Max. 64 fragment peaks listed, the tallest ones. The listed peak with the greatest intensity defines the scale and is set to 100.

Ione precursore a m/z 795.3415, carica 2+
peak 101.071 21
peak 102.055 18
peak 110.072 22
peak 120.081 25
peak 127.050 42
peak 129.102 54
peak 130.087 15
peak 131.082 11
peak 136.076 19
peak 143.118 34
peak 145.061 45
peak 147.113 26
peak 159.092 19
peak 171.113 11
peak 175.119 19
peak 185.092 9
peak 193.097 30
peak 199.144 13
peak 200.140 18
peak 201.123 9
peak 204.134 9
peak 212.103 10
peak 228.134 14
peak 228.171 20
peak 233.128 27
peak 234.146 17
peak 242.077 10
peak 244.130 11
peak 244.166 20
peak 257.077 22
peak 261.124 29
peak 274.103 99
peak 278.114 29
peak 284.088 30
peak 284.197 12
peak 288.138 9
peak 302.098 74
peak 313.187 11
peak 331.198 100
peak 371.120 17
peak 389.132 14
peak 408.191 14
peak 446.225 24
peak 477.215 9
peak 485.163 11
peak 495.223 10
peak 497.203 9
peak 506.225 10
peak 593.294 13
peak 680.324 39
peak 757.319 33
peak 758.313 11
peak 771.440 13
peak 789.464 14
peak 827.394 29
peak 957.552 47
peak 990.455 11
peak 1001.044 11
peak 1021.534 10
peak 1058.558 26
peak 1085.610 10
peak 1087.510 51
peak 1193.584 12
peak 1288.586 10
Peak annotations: 147.113 (y1), 234.146 (y2), 331.198 (y3), 446.225 (y4), 593.294 (y5), 680.324 (y6), 827.394 (y7), 990.455 (y8), 1087.510 (y9), 1288.586 (y11), 302.098 (b2), 389.132 (b3), 129.102 (y1-18), 130.087 (y1-17), 313.187 (y3-18), 284.088 (b2-18), 371.120 (b3-18), 485.163 (b4-18), 145.061 (a1), 274.103 (a2), 185.092 (int. PS), 212.103 (int. NP), 233.128 (int. PY-28), 261.124 (int. PY), 408.191 (int. PYF), 495.223 (int. PYFS), 497.203 (int. FSFD), 757.319 (int. PYFSFD), 102.055 (imm. E), 120.081 (imm. F), 136.076 (imm. Y)
Putative IDs:
* [Carbamidomethyl]-DESNPYFSFDPSK - 55%
* DE[Carbamidomethyl]SNPYFSFDPSK - 10%
* D[Carbamidomethyl]ESNPYFSFDPSK - 10%
* anything else - 25%
The doubt is over which residue is modified.
Neutral mass: 1588.668 Da

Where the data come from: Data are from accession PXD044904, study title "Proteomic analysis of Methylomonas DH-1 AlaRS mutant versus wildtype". The sample was taken from Methylomonas sp. The sample: strain: DH-1; material: cells; medium: nitrate mineral salts medium with 20% methane. Digest: trypsin. Acquisition details: instrument Q Exactive Plus, fragmentation HCD.